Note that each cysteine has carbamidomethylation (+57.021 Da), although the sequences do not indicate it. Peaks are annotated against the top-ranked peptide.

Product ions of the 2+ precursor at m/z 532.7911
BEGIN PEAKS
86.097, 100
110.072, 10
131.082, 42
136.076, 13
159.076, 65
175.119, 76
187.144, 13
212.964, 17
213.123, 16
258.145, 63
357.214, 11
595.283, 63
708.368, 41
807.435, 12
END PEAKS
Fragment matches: 86.097 imm L/I, 131.082 a_2+, 159.076 b_2+, 175.119 y_1+, 258.145 b_3+, 357.214 b_4+, 595.283 y_5+, 708.368 y_6+, 807.435 y_7+
Candidate: SAVVIFASDR [99%]
Mods: none
Formula: C47H77N13O15
Mass error: +1.3 ppm
Matched intensity: 87%
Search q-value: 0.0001
Precursor neutral mass: 1063.568 Da
Order not fixed by the main ion series: S1-A2, F6-D9

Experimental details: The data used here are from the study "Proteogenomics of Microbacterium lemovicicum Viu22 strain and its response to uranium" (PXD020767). Source organism: Microbacterium sp. LEw-1055. Recorded for this sample: strain: Viu22. The digestion used trypsin. The peptides were measured on Q Exactive HF.